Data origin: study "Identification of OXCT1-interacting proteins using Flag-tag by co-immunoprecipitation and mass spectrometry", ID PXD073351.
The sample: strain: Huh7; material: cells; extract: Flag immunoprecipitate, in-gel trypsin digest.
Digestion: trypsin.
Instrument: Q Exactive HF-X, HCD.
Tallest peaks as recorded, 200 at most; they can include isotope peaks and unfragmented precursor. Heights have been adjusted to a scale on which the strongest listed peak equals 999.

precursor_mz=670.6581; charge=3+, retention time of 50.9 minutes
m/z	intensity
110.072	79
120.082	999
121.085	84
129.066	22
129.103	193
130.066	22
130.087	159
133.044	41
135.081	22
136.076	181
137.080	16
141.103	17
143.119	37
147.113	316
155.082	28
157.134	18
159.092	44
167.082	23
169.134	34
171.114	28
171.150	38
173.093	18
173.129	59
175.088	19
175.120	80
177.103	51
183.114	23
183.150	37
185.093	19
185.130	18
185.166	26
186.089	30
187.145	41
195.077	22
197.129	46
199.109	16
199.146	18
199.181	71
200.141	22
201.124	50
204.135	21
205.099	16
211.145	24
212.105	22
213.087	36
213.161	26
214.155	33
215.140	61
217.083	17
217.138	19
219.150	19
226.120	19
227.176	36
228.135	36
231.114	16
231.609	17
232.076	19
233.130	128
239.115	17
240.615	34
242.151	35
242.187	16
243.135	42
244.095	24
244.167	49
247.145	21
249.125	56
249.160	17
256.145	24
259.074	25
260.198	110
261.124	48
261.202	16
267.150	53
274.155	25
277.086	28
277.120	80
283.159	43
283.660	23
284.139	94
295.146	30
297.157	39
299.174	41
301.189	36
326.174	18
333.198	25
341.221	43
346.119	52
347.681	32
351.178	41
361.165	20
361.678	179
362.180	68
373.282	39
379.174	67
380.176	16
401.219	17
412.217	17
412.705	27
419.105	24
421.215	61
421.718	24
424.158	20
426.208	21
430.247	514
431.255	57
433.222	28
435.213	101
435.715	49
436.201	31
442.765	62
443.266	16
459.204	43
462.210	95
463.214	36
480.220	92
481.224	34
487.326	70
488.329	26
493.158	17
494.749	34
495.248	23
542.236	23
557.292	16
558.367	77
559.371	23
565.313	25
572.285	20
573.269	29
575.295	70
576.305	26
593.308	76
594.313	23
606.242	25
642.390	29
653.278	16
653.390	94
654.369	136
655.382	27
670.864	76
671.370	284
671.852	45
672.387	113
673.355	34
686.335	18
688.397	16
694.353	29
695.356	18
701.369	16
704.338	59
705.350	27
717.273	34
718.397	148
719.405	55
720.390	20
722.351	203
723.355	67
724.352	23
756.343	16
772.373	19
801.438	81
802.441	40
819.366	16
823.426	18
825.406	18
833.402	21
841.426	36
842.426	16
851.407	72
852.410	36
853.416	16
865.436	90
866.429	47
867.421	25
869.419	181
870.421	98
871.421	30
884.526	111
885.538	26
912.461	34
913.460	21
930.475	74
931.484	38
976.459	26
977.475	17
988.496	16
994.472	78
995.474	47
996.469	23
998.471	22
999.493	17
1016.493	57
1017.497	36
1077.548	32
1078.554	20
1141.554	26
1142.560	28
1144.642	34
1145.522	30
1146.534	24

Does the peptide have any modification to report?
Affirmative: oxidation on M11 and carbamidomethylation on C12.

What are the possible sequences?
PGSHTIEFFEM(+15.99)C(+57.02)ANLIK (secure, 99%)

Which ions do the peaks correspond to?
147.113 y1, 260.198 y2, 373.282 y3, 187.145 y3^2+, 487.326 y4, 244.167 y4^2+, 558.367 y5, 718.397 y6, 865.436 y7, 433.222 y7^2+, 994.472 y8, 155.082 b2, 379.174 b4, 480.220 b5, 240.615 b5^2+, 593.308 b6, 297.157 b6^2+, 722.351 b7, 361.678 b7^2+, 869.419 b8, 435.213 b8^2+, 1016.493 b9, 1145.522 b10, 573.269 b10^2+, 129.103 y1-H2O, 130.087 y1-NH3, 242.187 y2-H2O, 701.369 y6-NH3, 801.438 y7-CH4SO, 401.219 y7-CH4SO^2+, 930.475 y8-CH4SO, 976.459 y8-H2O, 1077.548 y9-CH4SO, 361.165 b4-H2O, 462.210 b5-H2O, 231.609 b5-H2O^2+, 575.295 b6-H2O, 704.338 b7-H2O, 851.407 b8-H2O, 426.208 b8-H2O^2+, 998.471 b9-H2O, 351.178 a4, 565.313 a6, 694.353 a7, 841.426 a8, 988.496 a9, 186.089 internal AN, 197.129 internal TI-H2O, 199.181 internal LI-CO, 200.141 internal NL-CO, 215.140 internal TI, 227.176 internal LI, 228.135 internal NL, 232.076 internal C(+57.02)A, 239.115 internal HT, 243.135 internal IE, 249.125 internal EF-CO, 259.074 internal EM(+15.99)-H2O, 267.150 internal FF-CO, 277.086 internal EM(+15.99), 277.120 internal EF, 295.146 internal FF, 299.174 internal ANL, 341.221 internal NLI, 346.119 internal C(+57.02)AN, 424.158 internal FEM(+15.99), 459.204 internal C(+57.02)ANL, 493.158 internal M(+15.99)C(+57.02)AN, 110.072 immonium H, 120.082 immonium F, 133.044 immonium C(cam), 121.085 immonium F iso1, 261.202 y2 iso1, 362.180 b7^2+ iso1, 380.176 b4 iso1, 435.715 b8^2+ iso1, 463.214 b5-H2O iso1, 481.224 b5 iso1, 488.329 y4 iso1, 559.371 y5 iso1, 594.313 b6 iso1, 695.356 a7 iso1, 719.405 y6 iso1, 723.355 b7 iso1, 724.352 b7 iso2, 802.441 y7-CH4SO iso1, 842.426 a8 iso1, 852.410 b8-H2O iso1, 853.416 b8-H2O iso2, 870.421 b8 iso1, 871.421 b8 iso2, 931.484 y8-CH4SO iso1, 995.474 y8 iso1, 1017.497 b9 iso1, 1078.554 y9-CH4SO iso1, 1146.534 b10 iso1